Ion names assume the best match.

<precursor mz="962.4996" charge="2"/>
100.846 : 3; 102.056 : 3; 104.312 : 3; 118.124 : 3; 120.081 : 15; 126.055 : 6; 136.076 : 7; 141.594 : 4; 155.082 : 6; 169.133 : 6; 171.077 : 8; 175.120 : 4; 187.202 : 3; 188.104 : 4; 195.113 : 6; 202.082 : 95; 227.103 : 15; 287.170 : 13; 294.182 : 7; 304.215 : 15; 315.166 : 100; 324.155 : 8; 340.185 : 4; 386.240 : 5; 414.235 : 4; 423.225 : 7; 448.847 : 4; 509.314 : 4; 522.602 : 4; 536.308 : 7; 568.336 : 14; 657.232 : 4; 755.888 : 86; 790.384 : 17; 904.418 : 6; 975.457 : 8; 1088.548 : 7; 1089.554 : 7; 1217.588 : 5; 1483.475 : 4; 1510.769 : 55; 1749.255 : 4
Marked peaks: Imm-E (102.056) | Imm-F (120.081) | y1 (175.120) | internal PP (195.113) | b2 (202.082) | internal PE (227.103) | a3 (287.170) | internal VPP (294.182) | b3 (315.166) | a4 (386.240) | b4 (414.235) | internal PPVE (423.225) | internal PPVEL (536.308) | y13++ (755.888) | y6 (790.384) | y7 (904.418) | y8 (975.457) | y9 (1088.548) | y9 13C (1089.554) | y10 (1217.588) | y13 (1510.769)
Ranking:
1. SNLVPPVELANPENQFR, secure
Mods: none; Elemental formula: C85H134N24O27; Error: -0.2 ppm; Matched intensity: 80%; Backbone bonds with an ion: 9 of 16; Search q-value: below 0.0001; Order taken from the database: S1-N2, P5-V7, P12-F16

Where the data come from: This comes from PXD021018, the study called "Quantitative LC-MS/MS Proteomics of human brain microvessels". Organism(s): Homo sapiens. Recorded for this sample: material: brain microvessels; extract: tryptic peptides (FASP). Protein digestion was performed with trypsin. Spectra from Q Exactive HF, fragmentation method HCD.